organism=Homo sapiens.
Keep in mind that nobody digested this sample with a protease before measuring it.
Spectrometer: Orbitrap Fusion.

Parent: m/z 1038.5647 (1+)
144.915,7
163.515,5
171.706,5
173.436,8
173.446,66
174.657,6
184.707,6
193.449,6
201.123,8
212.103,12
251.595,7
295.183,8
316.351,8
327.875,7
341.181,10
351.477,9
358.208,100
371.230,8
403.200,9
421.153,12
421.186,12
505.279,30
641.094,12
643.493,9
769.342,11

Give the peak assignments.
358.208,y3+
505.279,y4+
201.123,b2+
371.230,b4+

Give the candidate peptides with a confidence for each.
SLLGYFPNK - highly likely